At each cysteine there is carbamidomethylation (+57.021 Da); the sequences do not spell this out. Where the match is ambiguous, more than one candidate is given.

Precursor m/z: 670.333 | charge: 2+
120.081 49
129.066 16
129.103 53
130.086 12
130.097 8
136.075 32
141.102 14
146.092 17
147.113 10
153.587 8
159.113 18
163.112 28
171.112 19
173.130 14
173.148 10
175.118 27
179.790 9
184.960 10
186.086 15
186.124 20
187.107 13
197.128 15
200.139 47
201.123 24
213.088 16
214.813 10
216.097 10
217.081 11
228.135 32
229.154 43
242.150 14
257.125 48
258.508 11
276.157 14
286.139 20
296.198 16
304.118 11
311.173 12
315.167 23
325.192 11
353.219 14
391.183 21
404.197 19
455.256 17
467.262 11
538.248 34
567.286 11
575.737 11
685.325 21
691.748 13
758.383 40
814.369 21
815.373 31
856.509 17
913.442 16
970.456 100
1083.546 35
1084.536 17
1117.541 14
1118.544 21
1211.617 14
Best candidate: AGQLGVEFFDEK
Probability: 99%
Other possibilities: none
Cleavages seen: 10 of 11; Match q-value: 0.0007; Measured neutral mass: 1338.651 Da; Termini: one end was not made by the enzyme; Residues whose order the peaks leave open: A1-G2
Peak labels:
120.08 immonium F
129.07 b2
129.10 y1-H2O
130.09 y1-NH3
147.11 y1
257.13 b3
276.16 y2
286.14 int(GVE)
391.18 y3
538.25 y4
685.33 y5
814.37 y6
913.44 y7
970.46 y8
1083.55 y9
1211.62 y10

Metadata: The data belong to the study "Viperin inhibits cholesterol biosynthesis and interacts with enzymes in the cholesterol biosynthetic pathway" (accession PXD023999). The sample was taken from Homo sapiens. Recorded for this sample: strain: HEK293T; material: cells; genotype: 3x-FLAG-viperin overexpression; treatment: anti-FLAG pull-down; extract: anti-FLAG immunoprecipitation. Enzyme: trypsin. Mass spectrometer Orbitrap Fusion, fragmentation HCD.